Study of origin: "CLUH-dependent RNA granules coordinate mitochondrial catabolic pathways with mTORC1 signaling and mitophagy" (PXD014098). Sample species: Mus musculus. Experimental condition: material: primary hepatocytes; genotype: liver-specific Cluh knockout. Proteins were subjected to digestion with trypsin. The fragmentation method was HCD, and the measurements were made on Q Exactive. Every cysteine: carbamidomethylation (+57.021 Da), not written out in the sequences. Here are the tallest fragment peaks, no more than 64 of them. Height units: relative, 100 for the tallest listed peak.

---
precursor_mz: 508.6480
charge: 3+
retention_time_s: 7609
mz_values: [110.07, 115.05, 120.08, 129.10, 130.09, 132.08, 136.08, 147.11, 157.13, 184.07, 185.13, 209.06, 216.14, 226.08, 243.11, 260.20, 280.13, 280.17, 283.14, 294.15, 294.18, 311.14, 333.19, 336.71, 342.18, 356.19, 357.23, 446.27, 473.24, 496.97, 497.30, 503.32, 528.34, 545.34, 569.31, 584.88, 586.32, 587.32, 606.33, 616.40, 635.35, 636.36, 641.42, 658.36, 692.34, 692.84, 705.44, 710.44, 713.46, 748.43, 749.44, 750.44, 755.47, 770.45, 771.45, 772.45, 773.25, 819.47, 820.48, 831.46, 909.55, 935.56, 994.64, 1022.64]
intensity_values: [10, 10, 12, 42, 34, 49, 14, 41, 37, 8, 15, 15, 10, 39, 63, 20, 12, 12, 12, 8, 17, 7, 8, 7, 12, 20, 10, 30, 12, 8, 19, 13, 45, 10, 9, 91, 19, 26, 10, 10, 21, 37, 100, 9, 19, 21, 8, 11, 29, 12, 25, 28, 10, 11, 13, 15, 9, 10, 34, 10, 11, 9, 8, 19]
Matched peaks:
y1 +K	147.11
y2 +I	260.20
y5 +GSV	503.32
y6 +L	616.40
y7 +P	713.46
y7++	357.23
y10++ +SRV	528.34
y11++ +I	584.88
y12++ +L	641.42
y13++ +Q	705.44
b2 +NQ	243.11
b3 +L	356.19
y1-H2O	129.10
y1-NH3	130.09
b2-NH3	226.08
Assignment: NQLISRVPLGSVIK
Confidence: 0.99
Modified residues: none; Precursor mass error: +1.7 ppm; Share of listed intensity explained: 43%; Cleavages seen: 9 of 13; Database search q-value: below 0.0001; Taxon: Mus musculus